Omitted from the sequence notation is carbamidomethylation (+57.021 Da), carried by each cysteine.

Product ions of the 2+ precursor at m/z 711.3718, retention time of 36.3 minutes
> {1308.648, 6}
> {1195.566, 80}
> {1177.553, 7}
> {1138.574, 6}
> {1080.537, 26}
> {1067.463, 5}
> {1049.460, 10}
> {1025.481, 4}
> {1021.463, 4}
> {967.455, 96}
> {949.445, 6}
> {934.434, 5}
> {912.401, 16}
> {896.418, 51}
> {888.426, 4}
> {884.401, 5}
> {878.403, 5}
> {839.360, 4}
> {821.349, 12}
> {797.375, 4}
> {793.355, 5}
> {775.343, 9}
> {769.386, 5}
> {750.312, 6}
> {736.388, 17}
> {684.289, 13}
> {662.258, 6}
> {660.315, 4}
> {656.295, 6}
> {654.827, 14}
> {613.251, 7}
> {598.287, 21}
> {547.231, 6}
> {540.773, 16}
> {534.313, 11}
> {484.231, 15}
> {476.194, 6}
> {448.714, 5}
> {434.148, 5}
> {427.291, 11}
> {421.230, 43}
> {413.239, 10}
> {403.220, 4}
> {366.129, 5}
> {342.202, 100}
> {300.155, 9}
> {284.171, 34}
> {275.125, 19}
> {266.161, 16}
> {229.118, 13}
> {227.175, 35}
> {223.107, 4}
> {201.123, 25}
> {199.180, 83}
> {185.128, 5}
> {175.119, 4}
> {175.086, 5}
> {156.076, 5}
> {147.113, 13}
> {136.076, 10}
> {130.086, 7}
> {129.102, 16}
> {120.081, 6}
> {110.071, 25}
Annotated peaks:
* 147.113 = y1
* 284.171 = y2
* 421.230 = y3
* 534.313 = y4
* 736.388 = y5
* 896.418 = y6
* 448.714 = y6²⁺
* 967.455 = y7
* 484.231 = y7²⁺
* 1080.537 = y8
* 540.773 = y8²⁺
* 1195.566 = y9
* 598.287 = y9²⁺
* 1308.648 = y10
* 654.827 = y10²⁺
* 227.175 = b2
* 342.202 = b3
* 888.426 = b7
* 1138.574 = b9
* 129.102 = y1-H2O
* 130.086 = y1-NH3
* 266.161 = y2-H2O
* 403.220 = y3-H2O
* 1177.553 = y9-H2O
* 199.180 = a2
* 185.128 = IA internal
* 201.123 = LD-CO internal
* 229.118 = LD internal
* 275.125 = HH internal
* 300.155 = DIA internal
* 413.239 = LDIA internal
* 434.148 = ACW[+15.9949] internal
* 476.194 = CW[+15.9949]I internal
* 547.231 = IACW[+15.9949] internal
* 613.251 = CW[+15.9949]IH internal
* 110.071 = immonium H
Potential peptides: {"LLDIACW[+15.9949]IHHK": "highly likely, 90%"}
Molecular formula: C65H100N18O16S | Matched intensity: 82% | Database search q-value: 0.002 | Source protein: Cathepsin D (CTSD, P07339) | Protein positions: 112-122 | Observed mass: 1420.729 Da | Residues whose order the peaks leave open: none

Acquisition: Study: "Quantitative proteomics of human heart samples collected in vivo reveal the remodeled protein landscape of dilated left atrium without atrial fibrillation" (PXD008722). This one is from Homo sapiens. Sample conditions: material: right atrium biopsy; clinical group: mitral valve regurgitation; fraction: 6. The peptides result from digestion with trypsin. Measured on Q Exactive (HCD).